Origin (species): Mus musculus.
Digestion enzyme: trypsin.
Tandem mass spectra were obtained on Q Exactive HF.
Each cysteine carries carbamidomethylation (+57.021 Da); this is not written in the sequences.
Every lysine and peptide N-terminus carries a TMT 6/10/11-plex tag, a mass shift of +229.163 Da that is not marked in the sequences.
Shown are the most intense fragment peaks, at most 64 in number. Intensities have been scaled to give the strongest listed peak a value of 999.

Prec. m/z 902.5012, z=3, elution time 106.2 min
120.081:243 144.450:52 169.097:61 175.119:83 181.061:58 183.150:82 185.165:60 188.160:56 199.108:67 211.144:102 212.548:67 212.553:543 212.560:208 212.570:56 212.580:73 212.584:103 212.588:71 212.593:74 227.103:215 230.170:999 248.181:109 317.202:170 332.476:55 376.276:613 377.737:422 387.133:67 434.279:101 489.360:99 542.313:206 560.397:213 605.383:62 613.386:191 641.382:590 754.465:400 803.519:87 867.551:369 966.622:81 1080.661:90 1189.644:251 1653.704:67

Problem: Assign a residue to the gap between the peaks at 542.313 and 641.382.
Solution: The residue matching the gap of 99.069 is valine (V), residue mass 99.068.

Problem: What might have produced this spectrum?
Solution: {"SPQVILVNMASFPECTAAAIK": "99%"}

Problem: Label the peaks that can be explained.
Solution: 376.276 is y1, 489.360 is y2, 560.397 is y3, 803.519 is y6, 1189.644 is y9, 317.202 is b1, 542.313 is b3, 641.382 is b4, 754.465 is b5, 867.551 is b6, 966.622 is b7, 1080.661 is b8, 613.386 is a4, 199.108 is int(PE-CO), 227.103 is int(PE), 387.133 is int(PEC), 120.081 is imm. F, 230.170 is whole tag

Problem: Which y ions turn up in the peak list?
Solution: y1, y2, y3, y6 and y9.

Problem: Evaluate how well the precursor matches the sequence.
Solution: m/z calculated: 902.4972. Resulting error: +4.4 ppm.

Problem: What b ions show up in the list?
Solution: b1, b3, b4, b5, b6, b7 and b8.

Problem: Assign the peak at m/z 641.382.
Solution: Ion: b4. m/z: 641.382. Corresponds to the first 4 residues (SPQV), charge 1+.